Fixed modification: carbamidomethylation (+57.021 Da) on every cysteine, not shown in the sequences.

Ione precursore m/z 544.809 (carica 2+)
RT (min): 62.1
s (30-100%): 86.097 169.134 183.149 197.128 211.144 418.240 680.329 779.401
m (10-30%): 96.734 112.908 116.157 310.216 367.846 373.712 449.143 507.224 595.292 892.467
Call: VPIVFDSGVR 0.90
PTMs: none; Formula: C50H81N13O14; Calculated mass: 1087.6026 Da; Explained intensity: 74%; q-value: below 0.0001; From protein: L-lactate oxidase (lctO, A0A0H2ZRA5)
Interpreted peaks: y4 (418.24); y6 (680.33); y7 (779.40); b2 (197.13); b3 (310.22); a2 (169.13); int. PI-CO (183.15); int. PI (211.14); Imm-L/I (86.10)

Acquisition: The study's record names Streptococcus pneumoniae TIGR4 and Streptococcus pneumoniae D39. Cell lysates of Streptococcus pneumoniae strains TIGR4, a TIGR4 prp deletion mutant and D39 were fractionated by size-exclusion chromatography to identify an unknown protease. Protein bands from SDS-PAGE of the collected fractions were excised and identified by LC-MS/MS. Proteins were subjected to digestion with trypsin. Measured on Q Exactive HF.